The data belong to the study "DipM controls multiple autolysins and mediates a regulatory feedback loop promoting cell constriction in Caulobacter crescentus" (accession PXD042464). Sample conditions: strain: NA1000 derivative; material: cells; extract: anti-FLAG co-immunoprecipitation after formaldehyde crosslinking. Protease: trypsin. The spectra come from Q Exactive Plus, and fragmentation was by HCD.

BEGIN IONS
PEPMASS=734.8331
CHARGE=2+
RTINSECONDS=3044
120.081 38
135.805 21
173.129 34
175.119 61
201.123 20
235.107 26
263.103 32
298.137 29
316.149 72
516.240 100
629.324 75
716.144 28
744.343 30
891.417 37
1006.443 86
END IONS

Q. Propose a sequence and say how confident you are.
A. LSDFDFDLPEDR, almost certain

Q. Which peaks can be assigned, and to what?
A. y1 = 175.119 | y4 = 516.240 | y5 = 629.324 | y6 = 744.343 | y7 = 891.417 | y8 = 1006.443 | b2 = 201.123 | b3 = 316.149 | b3-H2O = 298.137 | a2 = 173.129 | internal DF-CO = 235.107 | internal DF = 263.103 | imm(F) = 120.081

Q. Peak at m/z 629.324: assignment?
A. m/z 629.324 is assigned as y5, that is, the last 5 residues (LPEDR), charge 1+.

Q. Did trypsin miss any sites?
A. No site was missed.

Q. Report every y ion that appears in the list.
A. y1, y4, y5, y6, y7 and y8.